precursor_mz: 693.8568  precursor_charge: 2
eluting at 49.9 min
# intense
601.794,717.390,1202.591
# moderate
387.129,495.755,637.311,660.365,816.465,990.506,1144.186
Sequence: LAPDC(pam)VGEEVKR, probable, 90%
PTMs: propionamide on C5
Elemental formula: C58H99N17O20S
Calculated mass: 1385.6973 Da
Precursor mass error: +1.3 ppm
Explained intensity: 91%
Bond coverage: 6 of 11
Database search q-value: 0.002
From protein: Phosphoglycerate kinase (pgk, O66519)
Location: 91-102
Taxon: Aquifex aeolicus
Precursor neutral mass: 1385.699 Da
Order taken from the database: P3-D4, E8-R12
Assigned peaks: 601.79 -> y10(2+), 717.39 -> y6, 1202.59 -> y10, 816.47 -> y7, 637.31 -> y11(2+), 660.37 -> y5, 990.51 -> y8, 495.76 -> y8(2+)

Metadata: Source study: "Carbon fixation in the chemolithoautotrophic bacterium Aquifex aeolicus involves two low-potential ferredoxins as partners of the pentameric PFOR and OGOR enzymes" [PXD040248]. This one is from Aquifex aeolicus. The sample: strain: VF5; material: cells; medium: SME mineral medium with H2/CO2 and thiosulfate; time: late exponential phase; extract: soluble fraction. Proteins were proteolysed with trypsin. Mass spectrometer: Q Exactive. Fragmentation method: HCD.